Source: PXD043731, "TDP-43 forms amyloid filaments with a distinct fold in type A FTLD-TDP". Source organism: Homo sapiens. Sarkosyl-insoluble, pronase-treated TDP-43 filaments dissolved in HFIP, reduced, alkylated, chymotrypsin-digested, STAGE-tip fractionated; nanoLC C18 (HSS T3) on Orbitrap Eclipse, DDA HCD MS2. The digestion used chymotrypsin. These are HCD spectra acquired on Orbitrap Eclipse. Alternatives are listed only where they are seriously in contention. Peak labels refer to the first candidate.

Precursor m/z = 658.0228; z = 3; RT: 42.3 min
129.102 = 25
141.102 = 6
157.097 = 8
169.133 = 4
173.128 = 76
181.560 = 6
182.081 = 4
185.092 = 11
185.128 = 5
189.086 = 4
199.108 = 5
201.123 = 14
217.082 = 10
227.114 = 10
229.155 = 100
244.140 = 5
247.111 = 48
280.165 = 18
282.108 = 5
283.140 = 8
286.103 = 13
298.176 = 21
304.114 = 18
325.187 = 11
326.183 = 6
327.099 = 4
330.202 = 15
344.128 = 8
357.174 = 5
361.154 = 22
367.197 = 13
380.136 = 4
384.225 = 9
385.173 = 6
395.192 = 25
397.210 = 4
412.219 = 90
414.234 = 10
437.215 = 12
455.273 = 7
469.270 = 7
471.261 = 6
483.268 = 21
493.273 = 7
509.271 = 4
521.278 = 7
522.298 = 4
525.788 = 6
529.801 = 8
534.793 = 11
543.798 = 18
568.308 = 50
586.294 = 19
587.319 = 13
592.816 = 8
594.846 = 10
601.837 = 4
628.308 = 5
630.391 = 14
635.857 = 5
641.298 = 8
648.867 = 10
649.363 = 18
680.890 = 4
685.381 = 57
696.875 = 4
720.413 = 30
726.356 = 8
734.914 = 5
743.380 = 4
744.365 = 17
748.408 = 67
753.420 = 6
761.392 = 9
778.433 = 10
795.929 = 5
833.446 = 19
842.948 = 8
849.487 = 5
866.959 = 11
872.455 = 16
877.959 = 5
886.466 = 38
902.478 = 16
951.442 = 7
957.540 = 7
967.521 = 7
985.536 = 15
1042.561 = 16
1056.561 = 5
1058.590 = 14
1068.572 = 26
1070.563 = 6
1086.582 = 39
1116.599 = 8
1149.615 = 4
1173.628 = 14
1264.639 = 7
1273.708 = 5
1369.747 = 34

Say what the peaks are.
y1+ 182.081; y3+ 367.197; y5+ 521.278; y10+ 1116.599; y11+ 1173.628; y11++ 587.319; y13+ 1369.747; y13++ 685.381; y14++ 734.914; y15++ 778.433; y16++ 842.948; y17++ 886.466; b2+ 201.123; y17-NH3++ 877.959; a2+ 173.128; int SES-H2O 286.103; int SES 304.114

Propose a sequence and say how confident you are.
{"SISESVPVGPKVRDGPGKY": 0.99}

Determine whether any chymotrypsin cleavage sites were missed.
No site was missed.